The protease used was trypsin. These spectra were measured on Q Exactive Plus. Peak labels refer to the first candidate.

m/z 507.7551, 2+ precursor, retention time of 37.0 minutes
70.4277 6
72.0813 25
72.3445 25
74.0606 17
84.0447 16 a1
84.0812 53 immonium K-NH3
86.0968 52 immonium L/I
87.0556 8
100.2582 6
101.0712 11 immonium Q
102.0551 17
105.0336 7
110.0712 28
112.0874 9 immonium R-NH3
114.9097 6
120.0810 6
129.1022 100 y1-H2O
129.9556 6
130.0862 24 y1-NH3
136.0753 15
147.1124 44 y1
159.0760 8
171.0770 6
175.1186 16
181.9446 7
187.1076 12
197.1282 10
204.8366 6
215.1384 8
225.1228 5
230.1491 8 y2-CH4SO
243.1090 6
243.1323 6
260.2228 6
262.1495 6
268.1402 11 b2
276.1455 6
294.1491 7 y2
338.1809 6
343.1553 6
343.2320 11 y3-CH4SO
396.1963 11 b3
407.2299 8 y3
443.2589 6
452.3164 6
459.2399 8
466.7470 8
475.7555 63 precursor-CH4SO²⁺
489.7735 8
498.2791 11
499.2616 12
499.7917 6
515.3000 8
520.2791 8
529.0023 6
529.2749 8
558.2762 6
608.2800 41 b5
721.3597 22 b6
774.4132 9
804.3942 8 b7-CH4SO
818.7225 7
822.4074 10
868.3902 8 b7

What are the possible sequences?
[Gln->pyro-Glu]-QRQPDLM[Oxidation]K
ID confidence: 0.99

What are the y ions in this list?
y1, y2 and y3.

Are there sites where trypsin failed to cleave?
The sequence shows 1: after R2.

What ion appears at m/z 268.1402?
Ion b2 is the peak at m/z 268.1402: the first 2 residues (QR), charge 1+.

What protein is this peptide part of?
Protein REDUCED CHLOROPLAST COVERAGE 3 (REC3, F4HZK4), residues 1222 to 1229 (not unique: other genes encoding it, 3).